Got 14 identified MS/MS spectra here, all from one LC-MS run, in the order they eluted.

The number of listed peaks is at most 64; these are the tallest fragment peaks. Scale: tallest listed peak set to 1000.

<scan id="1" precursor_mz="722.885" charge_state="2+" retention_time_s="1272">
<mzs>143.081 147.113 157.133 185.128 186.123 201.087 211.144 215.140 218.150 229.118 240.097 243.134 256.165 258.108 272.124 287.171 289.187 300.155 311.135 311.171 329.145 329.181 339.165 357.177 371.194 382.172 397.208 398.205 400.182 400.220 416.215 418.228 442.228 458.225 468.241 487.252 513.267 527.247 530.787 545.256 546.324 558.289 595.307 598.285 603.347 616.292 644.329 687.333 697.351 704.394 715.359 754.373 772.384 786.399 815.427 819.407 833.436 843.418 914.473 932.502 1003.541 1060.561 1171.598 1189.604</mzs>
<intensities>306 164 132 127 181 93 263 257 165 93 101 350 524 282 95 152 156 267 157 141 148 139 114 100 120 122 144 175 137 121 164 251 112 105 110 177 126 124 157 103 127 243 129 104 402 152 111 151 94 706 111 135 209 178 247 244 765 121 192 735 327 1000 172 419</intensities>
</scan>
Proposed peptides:
1. AALEGAVETGKEAAK (99%)
Calculated mass: 1443.7569 Da | Explained intensity: 72% | Protein match: Mitochondrial pyruvate carrier (MMYC01_202949, A0A175WBF3)
Assignments: 1060.561 [y11+], 833.436 [y8+], 932.502 [y9+], 704.394 [y7+], 256.165 [b3+], 1189.604 [y12+], 603.347 [y6+], 243.134 [LE internal], 1003.541 [y10+], 143.081 [b2+], 258.108 [EGA internal], 300.155 [LEG internal], 215.140 [LE-CO internal], 418.228 [y4+], 815.427 [y8-H2O+], 186.123 [GK internal], 1171.598 [y12-H2O+], 218.150 [y2+], 147.113 [y1+], 416.215 [ETGK internal], 530.787 [y11++], 289.187 [y3+], 287.171 [TGK internal], 311.171 [KEA-H2O internal], 329.181 [KEA internal], 157.133 [AL-CO internal], 595.307 [y12++], 546.324 [y5+], 185.128 [AL internal], 513.267 [b6+], 400.220 [y4-H2O+], 371.194 [ALEG internal], 442.228 [b5+], 240.097 [EGA-H2O internal], 357.177 [EGAV internal], 272.124 [EAA internal], 201.087 [EA internal], 229.118 [VE internal]

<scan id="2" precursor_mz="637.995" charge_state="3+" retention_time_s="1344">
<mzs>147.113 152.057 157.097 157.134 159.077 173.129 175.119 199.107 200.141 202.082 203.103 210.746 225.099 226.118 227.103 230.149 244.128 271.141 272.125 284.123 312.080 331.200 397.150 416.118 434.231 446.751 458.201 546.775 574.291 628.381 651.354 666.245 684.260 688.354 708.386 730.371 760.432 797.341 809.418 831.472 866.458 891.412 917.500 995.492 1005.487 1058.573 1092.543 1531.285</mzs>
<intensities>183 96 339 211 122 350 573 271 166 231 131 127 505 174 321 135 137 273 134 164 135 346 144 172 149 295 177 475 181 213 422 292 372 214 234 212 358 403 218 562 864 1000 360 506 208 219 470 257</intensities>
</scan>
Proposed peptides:
1. SHGDEGTIVVTKVEEPSK (90%)
Calculated mass: 1910.9585 Da | Explained intensity: 26% | Protein match: Mannose-1-phosphate guanyltransferase (MMYC01_202728, A0A175WDH5)
Assignments: 995.492 [b10+], 225.099 [b2+], 797.341 [b8+], 684.260 [b7+], 917.500 [y8+], 331.200 [y3+], 157.097 [y3-H2O++], 666.245 [b7-H2O+], 688.354 [y6+], 147.113 [y1+], 397.150 [b4+]

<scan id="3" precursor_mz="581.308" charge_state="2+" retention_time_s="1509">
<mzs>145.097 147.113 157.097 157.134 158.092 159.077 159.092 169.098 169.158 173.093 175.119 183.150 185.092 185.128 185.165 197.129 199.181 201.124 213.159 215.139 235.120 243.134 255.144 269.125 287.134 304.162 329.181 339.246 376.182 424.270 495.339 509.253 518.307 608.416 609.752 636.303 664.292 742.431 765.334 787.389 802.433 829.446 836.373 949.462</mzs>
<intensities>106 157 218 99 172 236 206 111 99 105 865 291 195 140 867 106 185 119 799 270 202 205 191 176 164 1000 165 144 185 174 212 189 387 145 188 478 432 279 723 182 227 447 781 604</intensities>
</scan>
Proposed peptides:
1. VLLATGSTDER (99%)
Calculated mass: 1160.6037 Da | Explained intensity: 54% | Protein match: Protein MAK11 (MMYC01_203305, A0A175W8M1)
Assignments: 304.162 [y2+], 185.165 [a2+], 175.119 [y1+], 213.159 [b2+], 836.373 [y8+], 765.334 [y7+], 949.462 [y9+], 664.292 [y6+], 159.077 [TG internal], 158.092 [y1-NH3+], 287.134 [y2-NH3+], 185.128 [LA internal], 145.097 [AT-CO internal], 173.093 [AT internal], 157.134 [LA-CO internal]

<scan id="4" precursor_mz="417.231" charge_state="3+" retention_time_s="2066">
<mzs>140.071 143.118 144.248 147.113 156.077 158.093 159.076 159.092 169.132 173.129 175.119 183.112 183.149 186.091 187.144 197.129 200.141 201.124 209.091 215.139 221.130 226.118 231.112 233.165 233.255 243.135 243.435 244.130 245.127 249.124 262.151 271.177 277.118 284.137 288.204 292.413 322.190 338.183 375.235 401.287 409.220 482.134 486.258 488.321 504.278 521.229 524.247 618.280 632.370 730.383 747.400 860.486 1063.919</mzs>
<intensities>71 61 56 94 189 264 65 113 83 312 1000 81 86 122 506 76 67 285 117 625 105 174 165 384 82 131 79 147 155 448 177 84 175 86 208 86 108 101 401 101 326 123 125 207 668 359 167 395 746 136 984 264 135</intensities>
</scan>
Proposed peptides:
1. LEFIDKEISR (99%)
Calculated mass: 1248.6714 Da | Explained intensity: 57% | Protein match: Prefoldin subunit 6 (MMYC01_210305, A0A175VPY9)
Assignments: 175.119 [y1+], 747.400 [y6+], 632.370 [y5+], 504.278 [y4+], 215.139 [a2+], 249.124 [EF-CO internal], 375.235 [y3+], 173.129 [IS-CO internal], 201.124 [IS internal], 860.486 [y7+], 158.093 [y1-NH3+], 262.151 [y2+], 277.118 [EF internal], 245.127 [y2-NH3+], 244.130 [y4-NH3++], 243.135 [b2+], 486.258 [IDKE internal], 183.112 [IS-H2O internal]

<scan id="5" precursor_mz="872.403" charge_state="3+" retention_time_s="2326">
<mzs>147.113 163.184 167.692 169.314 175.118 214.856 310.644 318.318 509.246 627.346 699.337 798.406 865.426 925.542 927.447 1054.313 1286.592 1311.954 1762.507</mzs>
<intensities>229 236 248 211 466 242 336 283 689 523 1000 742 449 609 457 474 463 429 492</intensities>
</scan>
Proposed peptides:
1. AREDGVAVEQTSSGDTFEQVYGGGR (90%)
Calculated mass: 2614.1896 Da | Explained intensity: 39% | Protein match: Cleavage and polyadenylation specificity factor subunit 2 (MMYC01_203828, A0A175WB79)
Assignments: 699.337 [b7+], 798.406 [b8+], 509.246 [y5+], 175.118 [y1+], 927.447 [b9+]

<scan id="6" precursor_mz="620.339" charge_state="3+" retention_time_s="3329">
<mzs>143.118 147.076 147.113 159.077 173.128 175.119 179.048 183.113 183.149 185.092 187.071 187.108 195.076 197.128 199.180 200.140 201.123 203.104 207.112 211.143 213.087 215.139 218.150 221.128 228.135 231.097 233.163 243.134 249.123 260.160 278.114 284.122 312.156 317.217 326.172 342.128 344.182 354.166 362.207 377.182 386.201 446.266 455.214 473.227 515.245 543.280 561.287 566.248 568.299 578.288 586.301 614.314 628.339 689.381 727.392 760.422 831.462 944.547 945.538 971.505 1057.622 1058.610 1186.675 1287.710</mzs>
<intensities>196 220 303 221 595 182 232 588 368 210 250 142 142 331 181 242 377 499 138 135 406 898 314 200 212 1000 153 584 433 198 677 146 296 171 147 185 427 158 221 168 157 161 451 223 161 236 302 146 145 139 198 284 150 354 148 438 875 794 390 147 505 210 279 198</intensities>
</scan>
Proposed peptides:
1. VTELETELLAAKDEVAK (99%)
Calculated mass: 1857.9935 Da | Explained intensity: 41% | Protein match: Uncharacterized protein (MMYC01_209311, A0A175VU27)
Assignments: 831.462 [y8+], 944.547 [y9+], 173.128 [a2+], 183.113 [b2-H2O+], 1057.622 [y10+], 760.422 [y7+], 344.182 [TEL internal], 201.123 [b2+], 689.381 [y6+], 218.150 [y2+], 147.113 [y1+], 561.287 [y5+], 312.156 [b3-H2O+], 1186.675 [y11+], 200.140 [y2-H2O+], 543.280 [y5-H2O+], 473.227 [TELE internal], 1287.710 [y12+], 317.217 [y3+], 446.266 [y4+], 386.201 [AAKD internal], 326.172 [TEL-H2O internal]

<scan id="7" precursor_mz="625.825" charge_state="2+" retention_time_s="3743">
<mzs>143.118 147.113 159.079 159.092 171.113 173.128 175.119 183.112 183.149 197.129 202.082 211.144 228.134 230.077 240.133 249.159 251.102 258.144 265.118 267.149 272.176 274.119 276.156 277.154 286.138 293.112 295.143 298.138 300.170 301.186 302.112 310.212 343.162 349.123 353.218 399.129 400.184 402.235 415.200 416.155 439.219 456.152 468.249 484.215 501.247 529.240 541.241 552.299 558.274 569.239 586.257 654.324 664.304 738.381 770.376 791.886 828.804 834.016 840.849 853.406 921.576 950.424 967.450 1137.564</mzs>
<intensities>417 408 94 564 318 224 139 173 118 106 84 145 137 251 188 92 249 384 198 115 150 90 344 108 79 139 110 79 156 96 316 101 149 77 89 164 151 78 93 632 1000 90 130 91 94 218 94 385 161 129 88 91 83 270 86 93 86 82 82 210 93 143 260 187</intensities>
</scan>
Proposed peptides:
1. LGLNDWIYEK (99%)
Calculated mass: 1249.6343 Da | Explained intensity: 66% | Protein match: Protein PBDC1 (MMYC01_208457, A0A175VSW5)
Assignments: 439.219 [y3+], 416.155 [NDW internal], 159.092 [imm W], 143.118 [a2+], 147.113 [y1+], 552.299 [y4+], 258.144 [y2-H2O+], 276.156 [y2+], 171.113 [b2+], 302.112 [DW internal], 738.381 [y5+], 967.450 [y7+], 230.077 [ND internal], 529.240 [LNDW internal], 853.406 [y6+], 265.118 [YE-CO internal], 1137.564 [y9+], 300.170 [WI internal], 400.184 [GLND internal], 272.176 [WI-CO internal], 343.162 [LND internal], 950.424 [y7-NH3+], 293.112 [YE internal], 228.134 [LN internal], 277.154 [IY internal], 415.200 [DWI internal], 249.159 [IY-CO internal], 274.119 [DW-CO internal], 202.082 [ND-CO internal]

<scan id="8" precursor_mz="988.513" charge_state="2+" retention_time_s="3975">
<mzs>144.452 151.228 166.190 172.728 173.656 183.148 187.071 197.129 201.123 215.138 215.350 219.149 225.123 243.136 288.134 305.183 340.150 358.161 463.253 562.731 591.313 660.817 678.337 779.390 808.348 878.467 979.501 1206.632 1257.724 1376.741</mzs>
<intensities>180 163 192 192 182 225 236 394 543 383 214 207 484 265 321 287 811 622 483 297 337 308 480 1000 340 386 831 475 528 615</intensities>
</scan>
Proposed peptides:
1. ELDIEGLNITVTSGAGTTGK (99%)
Calculated mass: 1975.0110 Da | Explained intensity: 69% | Protein match: ABC transporter F family member 3 (MMYC01_208705, A0A175VU68)
Assignments: 779.390 [y9+], 979.501 [y11+], 340.150 [b3-H2O+], 358.161 [b3+], 1376.741 [y15+], 201.123 [TV internal], 225.123 [b2-H2O+], 463.253 [y5+], 678.337 [y8+], 1206.632 [y13+], 878.467 [y10+], 215.138 [a2+], 591.313 [y7+], 305.183 [y3+], 243.136 [b2+], 187.071 [EG internal]

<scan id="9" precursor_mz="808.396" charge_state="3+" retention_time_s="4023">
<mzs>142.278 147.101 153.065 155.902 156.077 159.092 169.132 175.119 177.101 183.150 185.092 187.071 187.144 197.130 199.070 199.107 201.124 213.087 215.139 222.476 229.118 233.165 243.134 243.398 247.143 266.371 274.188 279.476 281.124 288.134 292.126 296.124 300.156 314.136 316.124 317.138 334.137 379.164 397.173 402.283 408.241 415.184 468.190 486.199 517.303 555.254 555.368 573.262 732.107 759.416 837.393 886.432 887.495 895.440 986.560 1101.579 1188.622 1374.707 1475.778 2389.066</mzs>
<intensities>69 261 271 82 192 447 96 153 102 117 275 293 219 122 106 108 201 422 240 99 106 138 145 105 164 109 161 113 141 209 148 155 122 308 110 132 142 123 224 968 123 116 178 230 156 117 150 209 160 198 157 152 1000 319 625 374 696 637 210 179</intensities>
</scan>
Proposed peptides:
1. EGFSTIPDTTWSDVGALEDVRK (90%)
Calculated mass: 2422.1652 Da | Explained intensity: 59%
Assignments: 887.495 [y8+], 402.283 [y3+], 1188.622 [y11+], 1374.707 [y12+], 986.560 [y9+], 159.092 [imm W], 213.087 [PD internal], 1101.579 [y10+], 314.136 [PDT internal], 187.071 [b2+], 185.092 [PD-CO internal], 215.139 [TI internal], 187.144 [TI-CO internal], 1475.778 [y13+], 288.134 [TW internal], 517.303 [y4+], 296.124 [PDT-H2O internal], 886.432 [y16-NH3++], 243.134 [LE internal], 334.137 [b3+], 197.130 [TI-H2O internal], 415.184 [PDTT internal], 316.124 [b3-H2O+]

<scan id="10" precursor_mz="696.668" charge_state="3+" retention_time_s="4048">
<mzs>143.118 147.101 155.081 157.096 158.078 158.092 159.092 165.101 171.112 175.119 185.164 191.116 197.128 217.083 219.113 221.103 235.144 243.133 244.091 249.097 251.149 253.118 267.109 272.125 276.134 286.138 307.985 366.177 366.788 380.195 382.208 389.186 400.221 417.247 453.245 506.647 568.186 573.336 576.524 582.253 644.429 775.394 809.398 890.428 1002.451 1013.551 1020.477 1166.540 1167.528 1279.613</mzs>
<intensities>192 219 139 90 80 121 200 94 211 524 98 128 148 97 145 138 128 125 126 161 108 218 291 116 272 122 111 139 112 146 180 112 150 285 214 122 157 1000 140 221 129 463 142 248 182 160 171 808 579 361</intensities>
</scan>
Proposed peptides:
1. AGVDTVEHIFEDSDGVLER (90%)
Calculated mass: 2086.9807 Da | Explained intensity: 43% | Protein match: Imidazolonepropionase (MMYC01_203955, A0A175W8E7)
Assignments: 573.336 [y5+], 1166.540 [y10+], 175.119 [y1+], 775.394 [y7+], 1279.613 [y11+], 417.247 [y3+], 890.428 [y8+], 1002.451 [y9-NH3+], 400.221 [y3-NH3+], 380.195 [EHI internal], 366.177 [VEH internal], 158.092 [y1-NH3+], 272.125 [GVD internal]

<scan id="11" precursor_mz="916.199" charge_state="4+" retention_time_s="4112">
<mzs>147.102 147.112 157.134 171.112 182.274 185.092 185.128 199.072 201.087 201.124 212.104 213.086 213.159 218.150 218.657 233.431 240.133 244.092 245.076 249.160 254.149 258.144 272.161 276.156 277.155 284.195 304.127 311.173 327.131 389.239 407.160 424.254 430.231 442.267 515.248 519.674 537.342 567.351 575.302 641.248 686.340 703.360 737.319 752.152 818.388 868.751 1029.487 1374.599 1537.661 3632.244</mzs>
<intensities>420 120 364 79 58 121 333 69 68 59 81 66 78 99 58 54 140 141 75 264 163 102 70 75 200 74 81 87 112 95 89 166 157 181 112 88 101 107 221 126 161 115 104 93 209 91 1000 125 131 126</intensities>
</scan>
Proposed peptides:
1. ALVGTILTVDEAKELAEQNEYDTEPNDQGEIEK (90%)
Calculated mass: 3660.7530 Da | Explained intensity: 64% | Protein match: quinol--cytochrome-c reductase (MMYC01_202821, A0A175W7Q4)
Assignments: 1029.487 [y9+], 157.134 [a2+], 185.128 [b2+], 575.302 [y5+], 818.388 [y7+], 442.267 [b5+], 424.254 [b5-H2O+], 254.149 [GTI-H2O internal], 686.340 [y6-NH3+], 244.092 [NE internal], 1537.661 [y13+], 641.248 [PNDQGE internal], 1374.599 [y12+], 147.112 [y1+], 703.360 [y6+], 515.248 [y9++], 327.131 [PND internal], 258.144 [y2-H2O+], 537.342 [b6-H2O+], 389.239 [y3+], 212.104 [PN internal], 213.159 [LV internal], 245.076 [DE internal], 276.156 [y2+], 284.195 [b3+], 272.161 [GTI internal], 201.087 [EA internal], 201.124 [TV internal]

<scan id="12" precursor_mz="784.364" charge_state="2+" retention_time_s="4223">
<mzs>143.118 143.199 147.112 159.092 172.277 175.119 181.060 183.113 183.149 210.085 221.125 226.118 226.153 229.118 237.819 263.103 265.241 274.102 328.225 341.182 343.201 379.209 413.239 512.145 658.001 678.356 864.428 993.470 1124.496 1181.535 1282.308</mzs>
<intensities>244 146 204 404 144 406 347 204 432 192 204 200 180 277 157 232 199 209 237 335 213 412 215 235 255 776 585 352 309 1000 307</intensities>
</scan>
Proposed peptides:
1. ESGIGMEWGIEGFR (99%)
Calculated mass: 1566.7137 Da | Explained intensity: 43% | Protein match: aldehyde dehydrogenase (NAD(+)) (MMYC01_210320, A0A175VQ73)
Assignments: 1181.535 [y10+], 678.356 [y6+], 864.428 [y7+], 379.209 [y3+], 175.119 [y1+], 159.092 [imm W], 993.470 [y8+], 274.102 [b3+]

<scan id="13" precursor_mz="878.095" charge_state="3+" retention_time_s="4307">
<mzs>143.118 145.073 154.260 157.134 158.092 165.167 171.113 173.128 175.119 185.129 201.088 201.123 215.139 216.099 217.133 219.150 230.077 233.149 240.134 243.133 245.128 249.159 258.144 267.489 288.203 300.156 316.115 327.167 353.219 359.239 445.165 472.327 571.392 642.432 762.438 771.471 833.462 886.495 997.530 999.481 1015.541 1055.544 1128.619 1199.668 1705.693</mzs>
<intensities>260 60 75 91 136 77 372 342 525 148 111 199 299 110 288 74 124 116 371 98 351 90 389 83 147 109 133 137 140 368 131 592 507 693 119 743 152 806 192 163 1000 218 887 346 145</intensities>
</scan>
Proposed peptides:
1. GLSLSSNDNNTDNTALEDEAVLALR (99%)
Calculated mass: 2631.2624 Da | Explained intensity: 83% | Protein match: MMS19 nucleotide excision repair protein (MMYC01_209383, A0A175VRK3)
Assignments: 1015.541 [y9+], 1128.619 [y10+], 886.495 [y8+], 771.471 [y7+], 642.432 [y6+], 472.327 [y4+], 175.119 [y1+], 571.392 [y5+], 258.144 [b3+], 171.113 [b2+], 240.134 [b3-H2O+], 359.239 [y3+], 1199.668 [y11+], 173.128 [LS-CO internal], 215.139 [LE-CO internal], 143.118 [a2+], 201.123 [LS internal], 997.530 [y9-H2O+], 185.129 [AL internal], 288.203 [y2+], 353.219 [b4-H2O+], 158.092 [y1-NH3+], 316.115 [DEA internal], 445.165 [DNNT internal], 230.077 [ND internal], 201.088 [EA internal], 216.099 [NT internal], 300.156 [EAV internal], 243.133 [LE internal], 157.134 [AL-CO internal]

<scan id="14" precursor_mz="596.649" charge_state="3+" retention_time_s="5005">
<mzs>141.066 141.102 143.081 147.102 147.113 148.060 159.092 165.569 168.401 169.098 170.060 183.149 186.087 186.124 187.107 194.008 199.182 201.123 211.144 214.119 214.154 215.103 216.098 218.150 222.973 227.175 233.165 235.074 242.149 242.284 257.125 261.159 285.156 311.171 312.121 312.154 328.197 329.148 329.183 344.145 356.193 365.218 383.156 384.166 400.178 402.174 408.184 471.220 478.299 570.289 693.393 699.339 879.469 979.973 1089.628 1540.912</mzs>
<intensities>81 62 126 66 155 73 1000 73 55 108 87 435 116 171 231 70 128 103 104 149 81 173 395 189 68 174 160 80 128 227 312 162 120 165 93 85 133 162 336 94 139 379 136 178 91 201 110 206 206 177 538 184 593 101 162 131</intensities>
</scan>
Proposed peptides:
1. AANVDVEPIWSQLFAK (99%)
Calculated mass: 1786.9254 Da | Explained intensity: 76% | Protein match: Large ribosomal subunit protein P1 (MMYC01_201111, A0A175WEH6)
Assignments: 159.092 [imm W], 879.469 [y7+], 693.393 [y6+], 183.149 [PI-CO internal], 216.098 [SQ internal], 365.218 [y3+], 329.183 [SQL internal], 257.125 [b3+], 187.107 [VD-CO internal], 478.299 [y4+], 471.220 [b5+], 402.174 [WSQ internal], 218.150 [y2+], 384.166 [WSQ-H2O internal], 570.289 [b6+], 215.103 [VD internal], 186.124 [NV-CO internal], 311.171 [SQL-H2O internal], 261.159 [LF internal], 329.148 [NVD internal], 233.165 [LF-CO internal], 147.113 [y1+], 214.119 [NV internal], 356.193 [b4+], 328.197 [a4+], 242.149 [QL internal], 143.081 [b2+], 285.156 [ANV internal], 186.087 [AN internal], 211.144 [PI internal], 201.123 [y2-NH3+], 344.145 [DVE internal], 214.154 [QL-CO internal]

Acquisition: The sample under study is from Madurella mycetomatis. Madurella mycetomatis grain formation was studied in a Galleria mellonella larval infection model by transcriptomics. Experimental condition: strain: MM55; material: mycelia; treatment: iron limitation; time: 7 days; medium: iron-deplete yeast nitrogen base with glucose and glutamine, pH 6.5; extract: SDS lysate, FASP tryptic digest. Protease: trypsin. The instrument was Q Exactive, and the fragmentation method was HCD.